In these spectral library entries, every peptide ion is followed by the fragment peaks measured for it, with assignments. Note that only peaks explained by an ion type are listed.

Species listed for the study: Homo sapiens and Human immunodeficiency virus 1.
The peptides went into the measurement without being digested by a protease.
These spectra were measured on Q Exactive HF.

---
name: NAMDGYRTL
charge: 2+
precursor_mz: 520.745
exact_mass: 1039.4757
mz_values: [74.060,86.097,87.056,88.039,104.053,132.102,136.076,158.093,186.088,389.252,609.337,724.363,855.406]
intensity_values: [27,100,31,35,46,15,51,83,49,9,56,76,40]
label: ["T immonium","L/I immonium","a1","D immonium","M immonium","y1","Y immonium","a2","b2","y3","y5","y6","y7"]
P(correct): 0.99

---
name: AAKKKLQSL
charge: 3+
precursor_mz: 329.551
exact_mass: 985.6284
mz_values: [84.044,84.081,86.097,115.087,132.102,143.082,200.139,201.123,219.134,716.465,751.481,837.529,838.511,855.540,915.597]
intensity_values: [4,13,100,17,19,9,3,2,5,2,4,5,6,15,6]
label: ["Q-NH3 immonium","K-NH3 immonium","L/I immonium","a2","y1","b2","b4++","y2-H2O","y2","y6","b7-NH3","b8-H2O","b8-NH3","b8","y8"]
P(correct): 0.99